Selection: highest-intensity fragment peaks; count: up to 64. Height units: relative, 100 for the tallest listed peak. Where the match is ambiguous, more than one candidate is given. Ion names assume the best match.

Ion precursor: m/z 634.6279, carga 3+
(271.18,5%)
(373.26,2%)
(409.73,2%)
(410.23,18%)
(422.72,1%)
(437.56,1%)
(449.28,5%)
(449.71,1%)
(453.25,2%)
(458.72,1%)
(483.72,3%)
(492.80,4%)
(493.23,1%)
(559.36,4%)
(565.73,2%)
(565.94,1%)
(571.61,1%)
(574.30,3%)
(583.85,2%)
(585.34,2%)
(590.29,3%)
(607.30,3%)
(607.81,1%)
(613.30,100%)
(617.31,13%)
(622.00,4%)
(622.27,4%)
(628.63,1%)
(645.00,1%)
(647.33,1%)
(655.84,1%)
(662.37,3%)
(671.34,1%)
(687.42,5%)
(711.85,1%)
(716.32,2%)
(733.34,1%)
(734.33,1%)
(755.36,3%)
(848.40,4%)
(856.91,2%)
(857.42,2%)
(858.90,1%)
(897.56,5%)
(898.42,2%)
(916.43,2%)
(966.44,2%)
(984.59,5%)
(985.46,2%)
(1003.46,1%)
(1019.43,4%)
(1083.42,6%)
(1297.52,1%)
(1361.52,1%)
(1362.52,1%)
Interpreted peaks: 271.18: y4++, 410.23: y6++, 571.61: y13+++, 613.30: p-CH4SO+++, 628.63: p-H2O+++, 647.33: y10-NH3++, 655.84: y10++, 711.85: y11-NH3++, 755.36: y12-NH3++, 848.40: y13-NH3++, 856.91: y13++, 857.42: y13++ isotope, 1019.43: b8-CH4SO, 1083.42: b8, 1297.52: b10-CH4SO, 1361.52: b10, 1362.52: b10 isotope
Candidates: {"[Acetyl]-M[Oxidation]WSEGRYDYDRLPR": "high"}
Modifications: acetylation on the N-terminus and oxidation on M1 | Formula: C83H120N24O26S | Matched intensity: 61% | Cleavages seen: 4 of 13 | Protein: Periphilin-1 (Pphln1, Q8K2H1) | Precursor neutral mass: 1900.862 Da

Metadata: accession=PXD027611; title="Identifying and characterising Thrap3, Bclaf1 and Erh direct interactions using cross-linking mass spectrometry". The sample under study is from Mus musculus. Recorded for this sample: strain: mouse embryonic stem cells; material: nuclear extract; treatment: DSSO cross-linking; extract: anti-ARID1A immunoprecipitation, high-pH reversed-phase fractionated. enzyme=trypsin. Instrument and fragmentation method: Orbitrap Fusion Lumos, CID.